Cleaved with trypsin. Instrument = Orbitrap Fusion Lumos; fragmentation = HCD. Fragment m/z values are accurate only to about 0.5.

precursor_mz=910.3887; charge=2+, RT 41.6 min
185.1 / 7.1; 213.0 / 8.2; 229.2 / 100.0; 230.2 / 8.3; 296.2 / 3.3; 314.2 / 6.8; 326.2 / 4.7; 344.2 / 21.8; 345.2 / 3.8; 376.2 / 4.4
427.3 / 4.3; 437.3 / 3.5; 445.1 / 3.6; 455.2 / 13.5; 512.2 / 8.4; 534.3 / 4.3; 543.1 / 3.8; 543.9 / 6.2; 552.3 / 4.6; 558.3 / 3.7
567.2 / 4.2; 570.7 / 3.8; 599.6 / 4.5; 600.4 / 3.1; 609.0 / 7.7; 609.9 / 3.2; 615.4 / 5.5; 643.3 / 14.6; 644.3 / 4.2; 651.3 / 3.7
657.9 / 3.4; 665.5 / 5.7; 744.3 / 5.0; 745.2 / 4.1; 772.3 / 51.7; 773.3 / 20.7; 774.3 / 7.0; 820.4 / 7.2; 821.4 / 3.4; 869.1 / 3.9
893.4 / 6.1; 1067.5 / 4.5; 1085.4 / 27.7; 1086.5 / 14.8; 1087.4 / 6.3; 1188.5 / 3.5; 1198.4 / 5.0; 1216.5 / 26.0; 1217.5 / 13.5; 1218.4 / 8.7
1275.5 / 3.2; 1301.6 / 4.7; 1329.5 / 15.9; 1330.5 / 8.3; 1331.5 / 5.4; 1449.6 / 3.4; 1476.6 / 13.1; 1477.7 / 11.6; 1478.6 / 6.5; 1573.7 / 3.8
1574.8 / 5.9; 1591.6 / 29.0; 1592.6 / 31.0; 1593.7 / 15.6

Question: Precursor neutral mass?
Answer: Neutral mass: 1818.763 Da; formula: (m/z − 1.00728) × 2.

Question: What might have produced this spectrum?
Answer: GMEHGMEPTDMLFDPL (prob. 99%)

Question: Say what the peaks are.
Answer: 229.2 y2, 326.2 y3-H2O, 344.2 y3, 427.3 a4, 455.2 b4, 512.2 b5, 615.4 a6, 643.3 b6, 644.3 b6 isotope, 744.3 a7, 772.3 b7, 773.3 b7 isotope, 1067.5 b10-H2O, 1085.4 b10, 1086.5 b10 isotope, 1188.5 a11, 1198.4 b11-H2O, 1216.5 b11, 1217.5 b11 isotope, 1301.6 a12, 1329.5 b12, 1330.5 b12 isotope, 1476.6 b13, 1477.7 b13 isotope, 1573.7 b14-H2O, 1591.6 b14, 1592.6 b14 isotope